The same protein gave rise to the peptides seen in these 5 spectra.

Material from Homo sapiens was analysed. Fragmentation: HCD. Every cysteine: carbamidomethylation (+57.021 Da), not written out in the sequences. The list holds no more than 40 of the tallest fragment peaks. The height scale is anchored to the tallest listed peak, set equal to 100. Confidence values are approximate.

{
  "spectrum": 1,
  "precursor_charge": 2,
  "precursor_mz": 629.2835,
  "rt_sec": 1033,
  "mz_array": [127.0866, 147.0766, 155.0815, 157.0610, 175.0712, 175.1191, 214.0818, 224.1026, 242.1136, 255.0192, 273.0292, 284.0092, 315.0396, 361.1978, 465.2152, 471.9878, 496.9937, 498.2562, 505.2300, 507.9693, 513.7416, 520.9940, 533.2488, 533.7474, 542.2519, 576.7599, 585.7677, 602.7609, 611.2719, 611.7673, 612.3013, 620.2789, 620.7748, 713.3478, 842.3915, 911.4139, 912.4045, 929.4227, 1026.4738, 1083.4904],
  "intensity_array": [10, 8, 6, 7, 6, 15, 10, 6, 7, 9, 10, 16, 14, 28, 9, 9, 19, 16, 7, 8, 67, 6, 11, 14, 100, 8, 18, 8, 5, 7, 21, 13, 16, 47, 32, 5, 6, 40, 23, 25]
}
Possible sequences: {"SSGPSETNHWR": "99%"}
Fragment ions: y9^2 = 542.2519, y8^2 = 513.7416, y5 = 713.3478, y7 = 929.4227, y6 = 842.3915, y2 = 361.1978, y9 = 1083.4904, y8 = 1026.4738, y4 = 612.3013, y10^2 = 585.7677, y3 = 498.2562, prec-NH3^2 = 620.7748, y1 = 175.1191, y9-H2O^2 iso1 = 533.7474, prec-H2O^2 = 620.2789, y9-H2O^2 = 533.2488, internal-GP-CO = 127.0866, b3-H2O = 214.0818, y7^2 = 465.2152, a2 = 147.0766, y10-H2O^2 = 576.7599, b2-H2O = 157.0610, internal-SGP = 242.1136, y8-NH3^2 = 505.2300, b2 = 175.0712, internal-GP = 155.0815, y7-NH3 = 912.4045, internal-SGP-H2O = 224.1026, y7-H2O = 911.4139

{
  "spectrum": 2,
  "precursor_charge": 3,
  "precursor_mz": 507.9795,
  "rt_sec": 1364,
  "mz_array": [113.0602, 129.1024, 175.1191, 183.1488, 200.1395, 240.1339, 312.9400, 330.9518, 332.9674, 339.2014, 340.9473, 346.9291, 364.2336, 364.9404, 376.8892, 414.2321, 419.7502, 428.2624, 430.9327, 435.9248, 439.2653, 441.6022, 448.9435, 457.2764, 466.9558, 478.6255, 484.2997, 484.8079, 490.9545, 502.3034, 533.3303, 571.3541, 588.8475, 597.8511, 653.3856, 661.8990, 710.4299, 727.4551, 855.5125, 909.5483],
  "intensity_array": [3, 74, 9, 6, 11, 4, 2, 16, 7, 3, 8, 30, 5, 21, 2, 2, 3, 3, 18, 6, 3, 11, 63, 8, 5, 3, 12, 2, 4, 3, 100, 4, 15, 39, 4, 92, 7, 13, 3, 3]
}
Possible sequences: {"AKKEPIQPSVLRR": "99%"}
Fragment ions: y9^2 = 533.3303, y11^2 = 661.8990, y10^2 = 597.8511, y10-H2O^2 = 588.8475, y6 = 727.4551, y12^3 = 484.2997, b2 = 200.1395, y11^3 = 441.6022, y1 = 175.1191, b4 = 457.2764, y6-NH3 = 710.4299, y6^2 = 364.2336, y11-NH3^2 = 653.3856, internal-PIQ = 339.2014, y7-NH3^2 = 419.7502, y7^2 = 428.2624, prec-NH3^3 = 502.3034, b4-H2O = 439.2653, y7 = 855.5125, y8^2 = 484.8079

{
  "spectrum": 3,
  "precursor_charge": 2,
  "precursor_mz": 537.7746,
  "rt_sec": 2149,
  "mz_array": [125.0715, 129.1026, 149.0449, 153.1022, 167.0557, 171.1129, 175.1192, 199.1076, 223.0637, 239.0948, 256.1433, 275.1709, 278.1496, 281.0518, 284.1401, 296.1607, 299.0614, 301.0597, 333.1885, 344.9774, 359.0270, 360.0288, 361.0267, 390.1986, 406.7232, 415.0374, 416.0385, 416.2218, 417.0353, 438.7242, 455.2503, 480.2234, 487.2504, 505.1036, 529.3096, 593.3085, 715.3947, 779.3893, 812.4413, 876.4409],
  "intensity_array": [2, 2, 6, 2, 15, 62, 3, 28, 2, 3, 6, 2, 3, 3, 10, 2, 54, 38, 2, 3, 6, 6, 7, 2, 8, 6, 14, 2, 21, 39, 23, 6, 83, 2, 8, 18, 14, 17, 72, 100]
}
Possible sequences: {"TPPWLM(+15.99)ASR": "99%"}
Fragment ions: y7 = 876.4409, y8^2 = 487.2504, y7-CH4SO = 812.4413, a2 = 171.1129, y7^2 = 438.7242, b2 = 199.1076, y8-CH4SO^2 = 455.2503, y5 = 593.3085, y6 = 779.3893, y6-CH4SO = 715.3947, internal-PW = 284.1401, y7-CH4SO^2 = 406.7232, y5-CH4SO = 529.3096, y4 = 480.2234, internal-PW-CO = 256.1433, y1 = 175.1192, b3-H2O = 278.1496, y3 = 333.1885, y6^2 = 390.1986, b3 = 296.1607

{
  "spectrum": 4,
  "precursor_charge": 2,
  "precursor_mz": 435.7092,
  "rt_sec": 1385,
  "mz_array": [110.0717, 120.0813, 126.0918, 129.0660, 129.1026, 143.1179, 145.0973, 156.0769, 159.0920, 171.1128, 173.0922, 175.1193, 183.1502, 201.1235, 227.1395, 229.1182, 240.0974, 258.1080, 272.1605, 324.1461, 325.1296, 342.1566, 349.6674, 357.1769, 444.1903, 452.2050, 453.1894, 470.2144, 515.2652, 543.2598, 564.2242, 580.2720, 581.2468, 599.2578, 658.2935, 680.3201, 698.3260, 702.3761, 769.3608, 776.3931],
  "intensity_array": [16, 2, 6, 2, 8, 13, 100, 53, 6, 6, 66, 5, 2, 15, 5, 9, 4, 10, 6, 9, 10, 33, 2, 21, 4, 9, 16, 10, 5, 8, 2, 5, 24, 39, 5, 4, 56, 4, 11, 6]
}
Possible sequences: {"TAVEQWH": "99%"}
Fragment ions: a2 = 145.0973, b2 = 173.0922, y5 = 698.3260, y1 = 156.0769, y4 = 599.2578, y2 = 342.1566, y4-H2O = 581.2468, internal-VEQ = 357.1769, imm H = 110.0717, y3-NH3 = 453.1894, internal-VE-CO = 201.1235, internal-AV-CO = 143.1179, y6 = 769.3608, internal-EQ = 258.1080, y3 = 470.2144, internal-VE = 229.1182, y3-H2O = 452.2050, y2-H2O = 324.1461, internal-VEQW = 543.2598, imm W = 159.0920, b3 = 272.1605, internal-AV = 171.1128, y5-H2O = 680.3201, internal-EQ-H2O = 240.0974, internal-EQW = 444.1903, y5^2 = 349.6674

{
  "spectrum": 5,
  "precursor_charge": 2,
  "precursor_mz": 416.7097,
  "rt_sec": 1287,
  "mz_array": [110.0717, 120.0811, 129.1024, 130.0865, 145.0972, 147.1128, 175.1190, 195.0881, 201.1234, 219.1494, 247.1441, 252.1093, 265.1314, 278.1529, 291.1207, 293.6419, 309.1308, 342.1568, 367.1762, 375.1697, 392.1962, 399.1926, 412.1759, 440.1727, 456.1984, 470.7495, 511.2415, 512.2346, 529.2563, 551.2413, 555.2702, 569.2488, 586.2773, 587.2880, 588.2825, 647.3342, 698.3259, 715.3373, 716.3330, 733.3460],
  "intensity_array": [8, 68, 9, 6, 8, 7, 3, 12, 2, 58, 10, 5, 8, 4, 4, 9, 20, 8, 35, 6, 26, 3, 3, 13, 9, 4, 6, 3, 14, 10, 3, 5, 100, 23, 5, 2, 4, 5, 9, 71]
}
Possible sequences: {"VFGHNMK": "99%"}
Fragment ions: y5 = 586.2773, y6 = 733.3460, imm F = 120.0811, a2 = 219.1494, y6^2 = 367.1762, y3 = 392.1962, internal-GHN = 309.1308, y4 = 529.2563, internal-GHNM = 440.1727, internal-GH = 195.0881, b2 = 247.1441, internal-FGHN = 456.1984, y1-H2O = 129.1024, y5^2 = 293.6419, internal-FGH = 342.1568, imm H = 110.0717, y4^2 = 265.1314, y1 = 147.1128, y1-NH3 = 130.0865, y4-H2O = 511.2415, y3-NH3 = 375.1697, internal-HN = 252.1093, y5-NH3 = 569.2488, y2 = 278.1529, b5 = 555.2702

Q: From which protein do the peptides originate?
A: Synaptotagmin-17 (SYT17, Q9BSW7).

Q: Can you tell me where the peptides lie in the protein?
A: TPPWLMASR (57-65), AKKEPIQPSVLRR (134-146), VFGHNMK (410-416), SSGPSETNHWR (431-441), TAVEQWH (449-455).

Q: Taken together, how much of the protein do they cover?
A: Covered residues: 47/474 (10%).